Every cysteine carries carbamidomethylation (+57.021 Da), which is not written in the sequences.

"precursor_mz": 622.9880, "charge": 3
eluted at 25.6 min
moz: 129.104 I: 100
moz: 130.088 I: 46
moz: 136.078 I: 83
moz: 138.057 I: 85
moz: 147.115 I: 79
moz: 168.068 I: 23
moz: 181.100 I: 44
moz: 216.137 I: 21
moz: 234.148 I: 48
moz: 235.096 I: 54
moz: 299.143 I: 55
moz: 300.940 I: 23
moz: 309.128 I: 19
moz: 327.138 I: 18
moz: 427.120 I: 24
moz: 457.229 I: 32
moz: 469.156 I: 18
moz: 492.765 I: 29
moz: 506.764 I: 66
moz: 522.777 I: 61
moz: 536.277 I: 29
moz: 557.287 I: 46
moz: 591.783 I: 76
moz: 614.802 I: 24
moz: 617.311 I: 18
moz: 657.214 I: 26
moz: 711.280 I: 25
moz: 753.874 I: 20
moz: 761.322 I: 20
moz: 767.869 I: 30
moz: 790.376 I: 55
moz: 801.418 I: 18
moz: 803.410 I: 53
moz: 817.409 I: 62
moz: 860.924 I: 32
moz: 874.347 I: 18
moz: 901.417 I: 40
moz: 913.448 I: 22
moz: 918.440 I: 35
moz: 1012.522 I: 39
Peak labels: y1 +K 147.115 | y2 +S 234.148 | b13²⁺ 767.869 | b14²⁺ +V 817.409 | b15²⁺ +S 860.924 | y1-H2O 129.104 | y1-NH3 130.088 | y2-H2O 216.137 | y14-H2O²⁺ 803.410 | p-NH3³⁺ 617.311 | imm(Y) 136.078
Shortlist:
1. RSNSGTCYNQRPIVSK [possible]
Precursor neutral mass: 1865.942 Da

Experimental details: Recorded for this sample: material: bacterial cells; medium: meat simulation medium; time: exponential growth phase. The sample was digested using trypsin. Instrument: Q Exactive HF-X, HCD.